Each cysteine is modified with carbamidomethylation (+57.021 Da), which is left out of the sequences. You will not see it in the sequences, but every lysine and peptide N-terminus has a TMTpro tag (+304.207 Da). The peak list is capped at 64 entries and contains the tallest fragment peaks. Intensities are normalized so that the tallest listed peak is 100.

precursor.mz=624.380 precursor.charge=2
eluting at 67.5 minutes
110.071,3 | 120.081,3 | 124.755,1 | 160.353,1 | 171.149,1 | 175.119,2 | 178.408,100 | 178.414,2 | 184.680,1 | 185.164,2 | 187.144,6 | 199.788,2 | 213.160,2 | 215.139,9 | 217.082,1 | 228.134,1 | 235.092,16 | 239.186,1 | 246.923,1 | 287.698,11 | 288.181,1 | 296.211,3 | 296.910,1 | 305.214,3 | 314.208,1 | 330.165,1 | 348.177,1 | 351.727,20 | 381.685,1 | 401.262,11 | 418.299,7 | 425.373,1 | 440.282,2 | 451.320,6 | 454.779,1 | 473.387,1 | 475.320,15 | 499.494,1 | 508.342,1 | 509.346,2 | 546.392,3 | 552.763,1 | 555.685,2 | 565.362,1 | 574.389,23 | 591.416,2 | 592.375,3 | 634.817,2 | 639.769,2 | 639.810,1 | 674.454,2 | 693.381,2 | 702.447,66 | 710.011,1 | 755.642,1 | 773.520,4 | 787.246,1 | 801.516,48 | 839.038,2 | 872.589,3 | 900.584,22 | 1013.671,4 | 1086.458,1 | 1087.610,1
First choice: LGVQVVITD
Posterior probability: 0.99
PTMs: only the fixed ones | Chemical formula: C50[13C]7H99N11[15N]2O17 | Calculated mass: 1246.7457 Da | Cleavages seen: 7 of 8 | Measured neutral mass: 1246.745 Da | Specificity: one end was not made by the enzyme | Residues whose order the peaks leave open: T8-D9
Marked peaks: 185.16 int(VI-CO); 187.14 int(IT-CO); 213.16 int(VI); 215.14 int(IT); 217.08 y2-H2O; 228.13 int(VQ); 235.09 y2; 305.21 whole tag; 314.21 int(VIT); 330.17 y3-H2O; 348.18 y3; 418.30 b1; 475.32 b2; 546.39 a3; 574.39 b3; 674.45 a4; 702.45 b4; 773.52 a5; 801.52 b5; 872.59 a6; 900.58 b6; 1013.67 b7

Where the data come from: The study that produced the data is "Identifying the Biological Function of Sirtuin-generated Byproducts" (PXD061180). The biological source of the sample is Homo sapiens. The sample: strain: HCT116; material: cell lysate; extract: soluble fraction after 48-58 °C heat gradient; multiplexed treatments: water control, O-acetyl-ADP-ribose, ADP-ribose, nicotinamide, NAD, AMP (1 mM each). Enzymatic digestion was performed using trypsin. Instrument: Orbitrap Fusion Lumos (fragmentation by HCD).